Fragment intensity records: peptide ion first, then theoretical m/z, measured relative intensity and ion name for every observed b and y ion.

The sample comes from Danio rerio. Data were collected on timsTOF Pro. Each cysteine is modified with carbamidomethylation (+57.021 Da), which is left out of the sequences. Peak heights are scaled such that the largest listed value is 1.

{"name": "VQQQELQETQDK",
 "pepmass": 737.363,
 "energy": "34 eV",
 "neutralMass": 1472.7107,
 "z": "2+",
 "data": {"228.1343": [0.127, "b2"], "356.1928": [0.706, "b3"], "390.1983": [1.000, "y3"], "484.2514": [0.323, "b4"], "491.2460": [0.108, "y4"], "613.2940": [0.941, "b5"], "620.2886": [0.196, "y5"], "726.3781": [0.304, "b6"], "748.3472": [0.471, "y6"], "854.4366": [0.118, "b7"], "861.4312": [0.549, "y7"], "983.4792": [0.108, "b8"], "990.4738": [0.824, "y8"], "1118.5325": [0.529, "y9"], "1246.5909": [0.392, "y10"]}}

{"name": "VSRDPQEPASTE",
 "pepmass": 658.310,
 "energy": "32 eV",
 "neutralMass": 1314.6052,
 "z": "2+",
 "data": {"458.2358": [0.651, "b4"], "504.2300": [1.000, "y5"], "683.3471": [0.582, "b6"], "812.3897": [0.907, "b7"], "973.4109": [0.314, "y9"], "980.4796": [0.663, "b9"], "1067.5116": [0.349, "b10"], "1129.5120": [0.116, "y10"], "1216.5441": [0.256, "y11"]}}

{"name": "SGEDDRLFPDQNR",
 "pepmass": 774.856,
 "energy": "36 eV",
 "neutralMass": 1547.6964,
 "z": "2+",
 "data": {"289.1619": [0.233, "y2"], "417.2205": [1.000, "y3"], "776.3686": [0.256, "y6"], "889.4526": [0.465, "y7"], "1132.4906": [0.791, "b10"], "1374.5920": [0.209, "b12"]}}

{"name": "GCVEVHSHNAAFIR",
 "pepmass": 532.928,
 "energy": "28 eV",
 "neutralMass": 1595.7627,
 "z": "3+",
 "data": {"218.0594": [0.141, "b2"], "288.2030": [0.056, "y2"], "289.1765": [0.017, "y5^2"], "317.1278": [0.150, "b3"], "346.1979": [0.005, "y6^2"], "385.1685": [0.035, "b7^2"], "414.7274": [0.135, "y7^2"], "435.2714": [0.238, "y3"], "446.1704": [0.105, "b4"], "453.6980": [0.112, "b8^2"], "458.2434": [0.198, "y8^2"], "506.3085": [0.330, "y4"], "510.7194": [0.077, "b9^2"], "526.7728": [0.932, "y9^2"], "545.2388": [0.029, "b5"], "546.2380": [0.073, "b10^2"], "576.3071": [0.475, "y10^2"], "577.3456": [0.387, "y5"], "581.7565": [0.038, "b11^2"], "640.8284": [0.691, "y11^2"], "655.2908": [0.046, "b12^2"], "682.2977": [0.052, "b6"], "690.3625": [1.000, "y12^2"], "691.3886": [0.620, "y6"], "711.8328": [0.012, "b13^2"], "769.3298": [0.044, "b7"], "770.3779": [0.029, "y13^2"], "828.4475": [0.582, "y7"], "906.3887": [0.034, "b8"], "915.4796": [0.722, "y8"], "1020.4316": [0.040, "b9"], "1052.5385": [0.111, "y9"], "1091.4688": [0.012, "b10"], "1151.6068": [0.022, "y10"], "1162.5059": [0.020, "b11"], "1280.6494": [0.013, "y11"]}}

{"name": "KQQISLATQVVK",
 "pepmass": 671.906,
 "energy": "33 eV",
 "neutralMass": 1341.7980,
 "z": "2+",
 "data": {"246.1812": [0.393, "y2"], "257.1608": [0.215, "b2"], "345.2496": [0.664, "y3"], "385.2194": [0.822, "b3"], "473.3082": [0.626, "y4"], "498.3035": [0.308, "b4"], "574.3559": [0.299, "y5"], "585.3355": [0.262, "b5"], "645.3930": [1.000, "y6"], "698.4196": [0.748, "b6"], "758.4771": [0.393, "y7"], "769.4567": [0.084, "b7"], "845.5091": [0.738, "y8"], "870.5043": [0.477, "b8"], "958.5931": [0.122, "y9"], "998.5629": [0.271, "b9"], "1086.6517": [0.178, "y10"], "1097.6313": [0.234, "b10"], "1196.6997": [0.280, "b11"], "1214.7103": [0.617, "y11"]}}

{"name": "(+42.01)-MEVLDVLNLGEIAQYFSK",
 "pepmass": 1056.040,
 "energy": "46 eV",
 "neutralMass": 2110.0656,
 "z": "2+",
 "data": {"234.1448": [0.112, "y2"], "303.1009": [0.234, "b2"], "381.2133": [0.201, "y3"], "402.1693": [0.465, "b3"], "515.2534": [1.000, "b4"], "544.2766": [0.583, "y4"], "630.2803": [0.608, "b5"], "672.3351": [0.340, "y5"], "729.3488": [0.526, "b6"], "743.3723": [0.544, "y6"], "842.4328": [0.243, "b7"], "856.4564": [0.228, "y7"], "956.4758": [0.167, "b8"], "985.4989": [0.119, "y8"], "1042.5204": [0.325, "y9"], "1069.5598": [0.246, "b9"], "1126.5813": [0.103, "b10"], "1155.6045": [0.100, "y10"], "1269.6473": [0.119, "y11"], "1368.7079": [0.185, "b12"], "1382.7314": [0.061, "y12"], "1481.7998": [0.055, "y13"]}}

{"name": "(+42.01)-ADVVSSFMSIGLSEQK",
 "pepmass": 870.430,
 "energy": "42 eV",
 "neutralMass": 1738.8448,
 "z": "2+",
 "data": {"229.0819": [0.102, "b2"], "275.1714": [0.051, "y2"], "328.1503": [0.292, "b3"], "404.2140": [0.106, "y3"], "427.2187": [1.000, "b4"], "491.2460": [0.555, "y4"], "514.2507": [0.589, "b5"], "601.2828": [0.178, "b6"], "604.3301": [0.424, "y5"], "661.3515": [0.826, "y6"], "748.3512": [0.229, "b7"], "774.4356": [0.225, "y7"], "861.4677": [0.470, "y8"], "879.3917": [0.097, "b8"], "966.4237": [0.208, "b9"], "992.5081": [0.212, "y9"], "1139.5765": [0.225, "y10"], "1226.6085": [0.148, "y11"], "1313.6406": [0.081, "y12"], "1412.7090": [0.047, "y13"]}}

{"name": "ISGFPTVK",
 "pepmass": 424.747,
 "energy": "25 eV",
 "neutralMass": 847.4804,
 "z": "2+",
 "data": {"246.1812": [0.314, "y2"], "347.2289": [0.354, "y3"], "444.2816": [0.886, "y4"], "502.2660": [0.109, "b5"], "591.3501": [0.206, "y5"], "648.3715": [0.446, "y6"], "735.4036": [1.000, "y7"]}}

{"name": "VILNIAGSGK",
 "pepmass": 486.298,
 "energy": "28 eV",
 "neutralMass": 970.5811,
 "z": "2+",
 "data": {"213.1598": [0.115, "b2"], "291.1663": [0.059, "y3"], "326.2438": [0.030, "b3"], "348.1878": [1.000, "y4"], "419.2249": [0.479, "y5"], "440.2867": [0.057, "b4"], "532.3090": [0.418, "y6"], "553.3708": [0.067, "b5"], "646.3519": [0.537, "y7"], "759.4359": [0.529, "y8"], "872.5200": [0.076, "y9"]}}